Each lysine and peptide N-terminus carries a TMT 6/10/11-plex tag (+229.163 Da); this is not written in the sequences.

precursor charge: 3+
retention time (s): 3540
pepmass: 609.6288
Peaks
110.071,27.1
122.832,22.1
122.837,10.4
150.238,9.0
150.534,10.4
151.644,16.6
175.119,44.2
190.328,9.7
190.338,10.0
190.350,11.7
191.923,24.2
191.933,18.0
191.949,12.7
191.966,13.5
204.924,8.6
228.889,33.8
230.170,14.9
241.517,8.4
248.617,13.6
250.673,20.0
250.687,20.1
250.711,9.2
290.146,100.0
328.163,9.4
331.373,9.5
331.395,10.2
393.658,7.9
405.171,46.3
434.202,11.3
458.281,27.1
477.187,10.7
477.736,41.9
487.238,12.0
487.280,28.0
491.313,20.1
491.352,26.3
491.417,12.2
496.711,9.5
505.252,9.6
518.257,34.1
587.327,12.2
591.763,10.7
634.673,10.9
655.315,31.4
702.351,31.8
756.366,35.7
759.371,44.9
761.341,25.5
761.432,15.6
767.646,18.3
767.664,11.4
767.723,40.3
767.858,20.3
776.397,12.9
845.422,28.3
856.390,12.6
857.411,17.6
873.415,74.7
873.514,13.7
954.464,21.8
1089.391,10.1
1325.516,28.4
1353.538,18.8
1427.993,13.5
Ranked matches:
#1 LDEDGNPTTHLN(deam)DR, probability 99%
Modified residues: deamidation on N12
Calculated mass: 1825.8645 Da
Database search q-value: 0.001
From protein: Glutamine synthetase (glnA, Q9RDW7)
Peaks accounted for: 110.071 [imm(H)]; 175.119 [y1]; 230.170 [cleaved tag]; 290.146 [y2]; 328.163 [y5^2]; 405.171 [y3]; 458.281 [b2]; 477.736 [y8^2]; 518.257 [y4]; 587.327 [b3]; 655.315 [y5]; 702.351 [b4]; 756.366 [y6]; 759.371 [b5]; 845.422 [a6]; 856.390 [b6-NH3]; 857.411 [y7]; 873.415 [b6]; 954.464 [y8]

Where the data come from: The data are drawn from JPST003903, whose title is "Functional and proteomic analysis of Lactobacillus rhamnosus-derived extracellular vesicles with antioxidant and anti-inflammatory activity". The material is from Lacticaseibacillus rhamnosus. Recorded for this sample: strain: BS-Pro-8 (KCTC 15876BP); material: bacterial vesicles (extracellular vesicles and cell-derived vesicles, pooled); method: TMT 6-plex, nano-LC C18, Orbitrap Exploris 480; tmt channels: extracellular vesicles and cell-derived vesicles. The protease here was trypsin. MS/MS fragmentation: HCD.